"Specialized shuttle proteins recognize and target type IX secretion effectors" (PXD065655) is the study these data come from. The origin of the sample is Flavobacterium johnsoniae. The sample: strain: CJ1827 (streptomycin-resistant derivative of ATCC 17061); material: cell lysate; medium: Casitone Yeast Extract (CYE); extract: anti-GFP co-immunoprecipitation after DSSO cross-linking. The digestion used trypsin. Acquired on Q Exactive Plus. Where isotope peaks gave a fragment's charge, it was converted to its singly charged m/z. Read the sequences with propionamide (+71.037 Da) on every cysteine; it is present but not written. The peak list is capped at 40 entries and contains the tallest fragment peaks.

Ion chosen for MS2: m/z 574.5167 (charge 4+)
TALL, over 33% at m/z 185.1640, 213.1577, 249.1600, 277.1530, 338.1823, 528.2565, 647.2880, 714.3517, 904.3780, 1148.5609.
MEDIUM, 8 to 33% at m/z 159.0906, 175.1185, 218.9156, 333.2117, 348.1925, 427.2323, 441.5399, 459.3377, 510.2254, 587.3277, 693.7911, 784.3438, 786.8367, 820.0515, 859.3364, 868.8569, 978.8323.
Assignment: VLYIAYGETDEWAHHGDYR
Confidence: 90%
Modified residues: none
Molecular formula: C105H143N27O32
Calculated monoisotopic mass: 2294.0392 Da
Error: -0.7 ppm
Cleavages seen: 8 of 18
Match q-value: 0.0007
Protein match: Metalloenzyme superfamily protein (SAMN05444388_10637, A0A1M5PSH9)
Taxon: Flavobacterium johnsoniae
Order not shown by the fragments: V1-L2, Y3-Y6, G7-E8, T9-A13, G16-D17
What each peak is: 159.0906 Imm-W, 175.1185 y1, 185.1640 a2, 213.1577 b2, 249.1600 internal-LY-CO, 277.1530 internal-LY, 338.1823 y2, 348.1925 internal-YIA, 510.2254 y4, 647.2880 y5, 693.7911 y11²⁺, 784.3438 y6, 786.8367 y13²⁺, 859.3364 y14-H2O²⁺